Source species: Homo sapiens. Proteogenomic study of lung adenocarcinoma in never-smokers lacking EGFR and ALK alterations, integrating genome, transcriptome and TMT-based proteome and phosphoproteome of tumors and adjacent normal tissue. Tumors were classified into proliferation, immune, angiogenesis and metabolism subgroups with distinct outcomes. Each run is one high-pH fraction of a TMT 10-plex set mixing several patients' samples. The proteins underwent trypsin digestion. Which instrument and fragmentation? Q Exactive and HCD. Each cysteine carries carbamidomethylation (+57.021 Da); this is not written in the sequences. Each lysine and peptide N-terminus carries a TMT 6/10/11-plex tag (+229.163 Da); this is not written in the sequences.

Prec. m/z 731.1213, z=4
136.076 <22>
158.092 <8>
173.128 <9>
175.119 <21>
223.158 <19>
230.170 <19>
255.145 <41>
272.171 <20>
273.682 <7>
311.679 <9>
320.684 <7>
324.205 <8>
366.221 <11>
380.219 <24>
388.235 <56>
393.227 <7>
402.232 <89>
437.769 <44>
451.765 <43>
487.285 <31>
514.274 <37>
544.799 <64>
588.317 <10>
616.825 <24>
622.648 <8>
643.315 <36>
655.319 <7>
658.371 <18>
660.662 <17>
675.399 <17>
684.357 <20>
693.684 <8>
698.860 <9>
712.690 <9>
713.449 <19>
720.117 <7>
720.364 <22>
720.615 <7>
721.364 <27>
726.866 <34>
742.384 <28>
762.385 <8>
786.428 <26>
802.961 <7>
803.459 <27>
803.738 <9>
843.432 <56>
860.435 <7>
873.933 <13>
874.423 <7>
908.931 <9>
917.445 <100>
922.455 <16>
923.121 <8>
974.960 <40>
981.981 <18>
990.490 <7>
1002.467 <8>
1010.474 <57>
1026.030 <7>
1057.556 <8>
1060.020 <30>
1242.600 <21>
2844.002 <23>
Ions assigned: [(136.076, "imm(Y)"), (158.092, "y1-NH3"), (175.119, "y1"), (230.170, "tag ion"), (255.145, "y2-NH3"), (272.171, "y2"), (393.227, "b5-H2O(2+)"), (402.232, "b5(2+)"), (451.765, "b6(2+)"), (487.285, "b7(2+)"), (514.274, "y4"), (544.799, "b8(2+)"), (588.317, "b9(2+)"), (616.825, "b10(2+)"), (622.648, "b15(3+)"), (643.315, "y5"), (658.371, "b4-NH3"), (660.662, "b16(3+)"), (675.399, "b4"), (693.684, "b17(3+)"), (726.866, "p-NH3(4+)"), (742.384, "y6"), (762.385, "b12(2+)"), (786.428, "b5-NH3"), (803.459, "b5"), (843.432, "y7"), (860.435, "b14-NH3(2+)"), (873.933, "y15(2+)"), (908.931, "y16-NH3(2+)"), (917.445, "y16(2+)"), (974.960, "y17(2+)"), (981.981, "b16-NH3(2+)"), (990.490, "b16(2+)"), (1010.474, "y18(2+)"), (1060.020, "y19(2+)"), (1242.600, "y11")]
Candidates, best first: {"RSTTQVADSGYQRGENVTVENQPR": "firm"}
PTMs: only the fixed ones
Theoretical neutral mass: 2920.4590 Da
Explained intensity: 71%
Bonds covered: 17 of 23
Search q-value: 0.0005
Organism: Homo sapiens
Observed mass: 2920.456 Da
Stretches of unproven order: R1-T4, Y11-Q12, G14-E15, N21-Q22